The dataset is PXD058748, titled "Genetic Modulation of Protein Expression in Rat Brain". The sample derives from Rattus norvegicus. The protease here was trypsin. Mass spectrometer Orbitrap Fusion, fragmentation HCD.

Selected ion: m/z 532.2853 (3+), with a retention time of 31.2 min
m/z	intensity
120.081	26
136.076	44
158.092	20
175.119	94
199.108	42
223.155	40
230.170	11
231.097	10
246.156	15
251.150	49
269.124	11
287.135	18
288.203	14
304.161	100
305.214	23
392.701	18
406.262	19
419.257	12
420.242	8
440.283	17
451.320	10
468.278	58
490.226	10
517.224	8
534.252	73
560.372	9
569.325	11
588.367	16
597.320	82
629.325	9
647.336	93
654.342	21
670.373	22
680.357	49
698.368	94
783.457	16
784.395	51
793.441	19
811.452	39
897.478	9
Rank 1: (+304.21)-YETIHLTEER (99%)
Elemental formula: C64[13C]7H112N16[15N]2O23 | Precursor mass error: +1.1 ppm | Explained intensity: 83% | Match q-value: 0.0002 | From protein: Activity-dependent neuroprotector homeobox protein (Adnp, Q9JKL8) | Protein's organism: Rattus norvegicus | Precursor neutral mass: 1593.834 Da
Fragment ions: 175.119 [y1 +R], 304.161 [y2 +E], 534.252 [y4 +TE], 647.336 [y5 +L], 784.395 [y6 +H], 392.701 [y6^2], 897.478 [y7 +I], 468.278 [b1 +(+304.21)-Y], 597.320 [b2 +E], 698.368 [b3 +T], 811.452 [b4 +I], 158.092 [y1-NH3], 287.135 [y2-NH3], 517.224 [y4-NH3], 629.325 [y5-H2O], 680.357 [b3-H2O], 793.441 [b4-H2O], 440.283 [a1], 569.325 [a2], 670.373 [a3], 783.457 [a4], 223.155 [int. IH-CO], 231.097 [int. ET], 251.150 [int. IH], 136.076 [Y immonium], 305.214 [whole tag]